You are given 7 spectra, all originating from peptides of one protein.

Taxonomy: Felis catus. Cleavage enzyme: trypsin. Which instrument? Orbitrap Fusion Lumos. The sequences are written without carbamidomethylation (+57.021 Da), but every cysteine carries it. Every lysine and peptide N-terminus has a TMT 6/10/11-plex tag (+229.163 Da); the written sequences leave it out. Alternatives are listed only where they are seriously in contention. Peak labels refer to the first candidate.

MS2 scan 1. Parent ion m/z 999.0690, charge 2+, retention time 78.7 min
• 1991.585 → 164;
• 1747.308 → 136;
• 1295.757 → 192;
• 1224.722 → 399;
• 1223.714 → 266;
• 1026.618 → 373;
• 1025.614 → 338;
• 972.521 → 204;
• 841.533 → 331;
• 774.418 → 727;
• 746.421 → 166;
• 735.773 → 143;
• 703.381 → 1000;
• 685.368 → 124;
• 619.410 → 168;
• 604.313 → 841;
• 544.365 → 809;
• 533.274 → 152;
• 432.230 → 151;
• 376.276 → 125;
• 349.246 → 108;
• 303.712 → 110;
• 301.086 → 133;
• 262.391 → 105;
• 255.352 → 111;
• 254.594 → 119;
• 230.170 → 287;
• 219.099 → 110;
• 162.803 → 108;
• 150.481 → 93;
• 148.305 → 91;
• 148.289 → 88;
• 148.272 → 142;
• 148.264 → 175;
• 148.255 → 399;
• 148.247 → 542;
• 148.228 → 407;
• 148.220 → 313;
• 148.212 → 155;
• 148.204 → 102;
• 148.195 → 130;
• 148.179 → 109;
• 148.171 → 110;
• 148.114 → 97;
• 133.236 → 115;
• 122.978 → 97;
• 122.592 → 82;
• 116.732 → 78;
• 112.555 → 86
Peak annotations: b5 at 703.381, b4 at 604.313, y3 at 544.365, b6 at 774.418, y10 iso1 at 1224.722, y8 iso1 at 1026.618, y8 at 1025.614, y6 at 841.533, tag ion at 230.170, y10 at 1223.714, b8 at 972.521, a6 at 746.421, b3 at 533.274, b2 at 432.230, y1 at 376.276, b5-H2O at 685.368
Hits:
- DSTAVAPTPSPSLPAK: near certain, 99%

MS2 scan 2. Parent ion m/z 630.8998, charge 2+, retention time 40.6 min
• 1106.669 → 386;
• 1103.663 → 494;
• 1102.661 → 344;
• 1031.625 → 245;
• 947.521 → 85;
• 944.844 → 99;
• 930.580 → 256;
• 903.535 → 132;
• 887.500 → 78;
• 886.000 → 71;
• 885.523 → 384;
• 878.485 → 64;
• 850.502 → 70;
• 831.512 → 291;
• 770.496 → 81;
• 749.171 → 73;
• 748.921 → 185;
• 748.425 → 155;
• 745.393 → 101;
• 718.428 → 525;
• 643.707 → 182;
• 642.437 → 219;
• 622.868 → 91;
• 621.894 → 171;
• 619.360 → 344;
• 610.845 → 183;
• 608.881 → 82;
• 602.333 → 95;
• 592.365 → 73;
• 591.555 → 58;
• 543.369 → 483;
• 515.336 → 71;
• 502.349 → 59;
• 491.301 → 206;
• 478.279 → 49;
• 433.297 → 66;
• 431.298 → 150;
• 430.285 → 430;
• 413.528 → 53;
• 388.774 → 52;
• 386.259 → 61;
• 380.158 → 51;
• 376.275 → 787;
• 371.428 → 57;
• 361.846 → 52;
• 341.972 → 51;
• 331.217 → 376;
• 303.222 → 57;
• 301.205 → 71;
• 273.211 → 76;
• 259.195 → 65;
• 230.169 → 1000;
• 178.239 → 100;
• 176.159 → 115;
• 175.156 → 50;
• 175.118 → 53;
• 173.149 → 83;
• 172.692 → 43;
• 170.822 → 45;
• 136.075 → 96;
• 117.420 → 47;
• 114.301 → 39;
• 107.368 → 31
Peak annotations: tag ion at 230.169, y1 at 376.275, y4 at 718.428, b3 at 543.369, b2 at 430.285, b6 at 885.523, b1 at 331.217, y3 at 619.360, y5 at 831.512, y6 at 930.580, b4 at 642.437, y2 at 491.301, p-H2O++ at 621.894, y3-NH3 at 602.333, b5 at 770.496, a1 at 303.222
Hits:
- TVIVQDK: near certain, 99%

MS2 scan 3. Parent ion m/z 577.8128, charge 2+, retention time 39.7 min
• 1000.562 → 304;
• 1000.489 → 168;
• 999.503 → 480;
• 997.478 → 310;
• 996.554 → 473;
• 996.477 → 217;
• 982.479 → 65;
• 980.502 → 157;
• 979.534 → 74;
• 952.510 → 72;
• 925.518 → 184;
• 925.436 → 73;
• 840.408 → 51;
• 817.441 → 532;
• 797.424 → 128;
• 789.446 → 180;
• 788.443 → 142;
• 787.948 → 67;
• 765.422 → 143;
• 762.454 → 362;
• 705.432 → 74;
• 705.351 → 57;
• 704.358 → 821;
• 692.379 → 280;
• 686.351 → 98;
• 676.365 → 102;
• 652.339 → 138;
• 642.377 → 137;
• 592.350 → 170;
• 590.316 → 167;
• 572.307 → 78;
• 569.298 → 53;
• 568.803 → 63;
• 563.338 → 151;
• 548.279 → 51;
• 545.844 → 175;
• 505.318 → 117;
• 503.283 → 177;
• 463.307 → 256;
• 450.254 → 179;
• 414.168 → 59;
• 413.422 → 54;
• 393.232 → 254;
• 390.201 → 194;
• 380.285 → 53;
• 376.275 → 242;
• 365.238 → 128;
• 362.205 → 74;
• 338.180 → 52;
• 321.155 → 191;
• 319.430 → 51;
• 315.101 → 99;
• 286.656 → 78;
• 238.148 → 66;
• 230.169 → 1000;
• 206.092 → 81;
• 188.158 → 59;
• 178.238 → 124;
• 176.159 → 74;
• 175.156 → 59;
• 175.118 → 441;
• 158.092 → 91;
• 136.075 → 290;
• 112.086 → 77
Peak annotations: tag ion at 230.169, b4 at 704.358, b5 at 817.441, y1 at 175.118, immonium Y at 136.075, b1 at 390.201, y2-NH3 at 321.155, a5 at 789.446, b2 at 503.283, b3 at 590.316, b6 at 980.502, y6 at 765.422, y5 at 652.339, a4 at 676.365, b4-H2O at 686.351, y1-NH3 at 158.092, b3-H2O at 572.307, immonium R-NH3 at 112.086, a1 at 362.205, a6 at 952.510, p-H2O++ at 568.803, p-NH3++ at 569.298, y2 at 338.180, y4-NH3 at 548.279
Hits:
- CISNIYR: near certain, 99%

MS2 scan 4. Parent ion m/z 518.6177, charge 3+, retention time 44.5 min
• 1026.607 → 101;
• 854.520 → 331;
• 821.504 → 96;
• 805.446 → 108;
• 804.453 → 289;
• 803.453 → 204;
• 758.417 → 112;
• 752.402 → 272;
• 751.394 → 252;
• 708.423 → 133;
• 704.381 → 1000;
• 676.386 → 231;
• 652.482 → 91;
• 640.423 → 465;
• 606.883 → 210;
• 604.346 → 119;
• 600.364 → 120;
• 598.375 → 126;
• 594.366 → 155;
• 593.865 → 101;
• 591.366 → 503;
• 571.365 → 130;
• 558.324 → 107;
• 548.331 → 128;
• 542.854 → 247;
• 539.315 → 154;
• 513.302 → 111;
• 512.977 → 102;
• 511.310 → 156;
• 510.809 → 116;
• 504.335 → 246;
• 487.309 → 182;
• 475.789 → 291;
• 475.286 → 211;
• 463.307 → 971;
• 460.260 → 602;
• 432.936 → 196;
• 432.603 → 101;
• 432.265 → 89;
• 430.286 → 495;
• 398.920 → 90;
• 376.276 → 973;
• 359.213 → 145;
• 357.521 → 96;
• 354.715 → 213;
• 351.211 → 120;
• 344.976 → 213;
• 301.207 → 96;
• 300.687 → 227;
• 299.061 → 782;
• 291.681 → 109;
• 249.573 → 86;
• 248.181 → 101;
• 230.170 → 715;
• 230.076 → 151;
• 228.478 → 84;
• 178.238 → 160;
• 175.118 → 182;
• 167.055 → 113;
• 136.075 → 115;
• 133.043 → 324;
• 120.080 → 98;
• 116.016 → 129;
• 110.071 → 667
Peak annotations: b4 at 704.381, y1 at 376.276, tag ion at 230.170, b2 at 460.260, y3 at 591.366, immonium C(cam) at 133.043, y4 at 751.394, y2 at 504.335, a4 at 676.386, b5 at 803.453, y2-NH3 at 487.309, b1 at 359.213, immonium F at 120.080, a2 at 432.265
Hits:
- ETPFVCSQK: near certain, 99%

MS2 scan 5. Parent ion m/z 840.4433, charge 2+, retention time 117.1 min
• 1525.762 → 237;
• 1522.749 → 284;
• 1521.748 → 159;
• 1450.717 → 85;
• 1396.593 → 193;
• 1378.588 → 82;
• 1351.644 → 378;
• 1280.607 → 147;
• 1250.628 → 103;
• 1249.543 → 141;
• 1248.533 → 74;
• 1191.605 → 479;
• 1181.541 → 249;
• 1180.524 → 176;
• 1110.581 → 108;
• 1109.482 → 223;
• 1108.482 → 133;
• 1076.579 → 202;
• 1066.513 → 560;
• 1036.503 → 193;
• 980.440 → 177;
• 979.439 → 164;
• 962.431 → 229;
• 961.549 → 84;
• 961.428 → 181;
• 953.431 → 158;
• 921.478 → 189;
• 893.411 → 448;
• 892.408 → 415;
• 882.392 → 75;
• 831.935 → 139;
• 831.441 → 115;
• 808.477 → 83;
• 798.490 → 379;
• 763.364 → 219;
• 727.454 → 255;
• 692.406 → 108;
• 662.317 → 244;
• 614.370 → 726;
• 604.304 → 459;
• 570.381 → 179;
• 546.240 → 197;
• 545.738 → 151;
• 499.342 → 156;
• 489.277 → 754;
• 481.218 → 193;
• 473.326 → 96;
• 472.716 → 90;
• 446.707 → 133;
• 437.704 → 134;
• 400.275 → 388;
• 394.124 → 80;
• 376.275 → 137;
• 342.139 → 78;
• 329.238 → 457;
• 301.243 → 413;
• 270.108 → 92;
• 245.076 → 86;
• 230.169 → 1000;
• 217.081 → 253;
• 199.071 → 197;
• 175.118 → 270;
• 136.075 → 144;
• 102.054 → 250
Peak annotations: tag ion at 230.169, y4 at 489.277, b4 at 614.370, y9 at 1066.513, b9 at 1191.605, y5 at 604.304, b1 at 329.238, a1 at 301.243, b2 at 400.275, b6 at 798.490, y12 at 1351.644, y1 at 175.118, b5 at 727.454, y10 at 1181.541, b8 at 1076.579, y8 at 953.431, b3 at 499.342, y11 at 1280.607, immonium Y at 136.075, p-NH3++ at 831.935, p-H2O++ at 831.441, b7 at 961.549, internal-YDD at 394.124, y7 at 882.392
Hits:
- VAVDLAYDDISNR: near certain, 99%

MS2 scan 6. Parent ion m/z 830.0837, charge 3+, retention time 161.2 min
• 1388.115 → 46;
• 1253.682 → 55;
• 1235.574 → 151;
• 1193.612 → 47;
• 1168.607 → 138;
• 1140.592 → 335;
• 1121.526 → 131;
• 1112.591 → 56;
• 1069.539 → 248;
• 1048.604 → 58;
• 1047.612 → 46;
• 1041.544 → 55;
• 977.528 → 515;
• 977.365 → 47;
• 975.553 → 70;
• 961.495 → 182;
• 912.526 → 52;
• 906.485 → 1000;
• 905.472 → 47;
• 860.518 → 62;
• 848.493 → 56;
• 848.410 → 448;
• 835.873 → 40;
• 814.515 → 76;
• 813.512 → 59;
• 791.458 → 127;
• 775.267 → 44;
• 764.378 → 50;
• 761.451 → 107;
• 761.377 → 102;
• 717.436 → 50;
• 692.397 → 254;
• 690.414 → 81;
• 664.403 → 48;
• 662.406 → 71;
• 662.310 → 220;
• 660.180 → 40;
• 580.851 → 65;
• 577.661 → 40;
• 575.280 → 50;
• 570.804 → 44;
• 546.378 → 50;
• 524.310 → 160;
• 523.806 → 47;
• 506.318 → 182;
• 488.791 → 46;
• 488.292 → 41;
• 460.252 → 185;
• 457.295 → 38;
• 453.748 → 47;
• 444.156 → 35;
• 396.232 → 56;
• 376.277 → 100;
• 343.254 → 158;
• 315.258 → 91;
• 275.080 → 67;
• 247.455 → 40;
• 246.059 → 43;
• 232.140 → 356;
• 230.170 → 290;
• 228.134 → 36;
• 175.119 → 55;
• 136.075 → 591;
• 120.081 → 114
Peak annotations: b5 at 906.485, immonium Y at 136.075, b6 at 977.528, y8 at 848.410, y2 at 232.140, b7 at 1140.592, tag ion at 230.170, b3 at 692.397, y6 at 662.310, y4 at 460.252, b2 at 506.318, y9 at 961.495, b1 at 343.254, y11 at 1235.574, y10 at 1121.526, b4 at 791.458, y7 at 761.377, a1 at 315.258, internal-NC at 275.080, a7 at 1112.591, b8 at 1253.682, y1 at 175.119, y5 at 575.280, a3 at 664.403, internal-LN at 228.134
Hits:
- LYWVDAYLNCLSVSDLDGR: near certain, 99%

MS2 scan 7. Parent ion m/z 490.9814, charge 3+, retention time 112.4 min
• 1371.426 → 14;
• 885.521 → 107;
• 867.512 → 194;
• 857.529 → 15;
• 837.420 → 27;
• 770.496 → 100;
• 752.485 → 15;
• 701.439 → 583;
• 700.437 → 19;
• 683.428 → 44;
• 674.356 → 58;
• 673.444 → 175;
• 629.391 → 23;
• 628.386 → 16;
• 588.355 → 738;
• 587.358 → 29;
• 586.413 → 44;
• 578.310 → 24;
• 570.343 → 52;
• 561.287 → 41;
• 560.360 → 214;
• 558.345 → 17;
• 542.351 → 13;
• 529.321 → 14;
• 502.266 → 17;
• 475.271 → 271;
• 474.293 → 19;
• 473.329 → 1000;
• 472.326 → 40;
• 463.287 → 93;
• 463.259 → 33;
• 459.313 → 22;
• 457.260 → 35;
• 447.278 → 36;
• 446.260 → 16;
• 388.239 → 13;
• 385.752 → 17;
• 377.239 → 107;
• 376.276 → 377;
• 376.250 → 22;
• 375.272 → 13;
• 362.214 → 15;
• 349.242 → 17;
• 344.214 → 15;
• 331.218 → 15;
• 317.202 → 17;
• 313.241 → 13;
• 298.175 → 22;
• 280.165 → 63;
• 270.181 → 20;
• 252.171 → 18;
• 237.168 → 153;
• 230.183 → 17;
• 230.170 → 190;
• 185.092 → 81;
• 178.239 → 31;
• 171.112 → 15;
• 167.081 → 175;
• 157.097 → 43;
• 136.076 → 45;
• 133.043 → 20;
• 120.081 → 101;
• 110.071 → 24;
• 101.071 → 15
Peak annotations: y2 at 473.329, b4 at 588.355, b5 at 701.439, y1 at 376.276, b3 at 475.271, a4 at 560.360, b7-H2O at 867.512, tag ion at 230.170, internal-PS-H2O at 167.081, y4 at 673.444, y2++ at 237.168, y5-NH3++ at 377.239, b7 at 885.521, y5 at 770.496, internal-PS at 185.092, internal-LPS-H2O at 280.165, b4-H2O at 570.343, b5-H2O at 683.428, y3 at 586.413, internal-PS-CO at 157.097, a3 at 447.278, b3-H2O at 457.260, internal-LPS at 298.175, y5++ at 385.752, b1 at 331.218, a7 at 857.529, y5-H2O at 752.485, b2 at 388.239, y8++ at 542.351
Hits:
- TGSLLPSLPK: near certain, 99%

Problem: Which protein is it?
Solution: EGF-like domain-containing protein (LRP2, A0ABI8A380).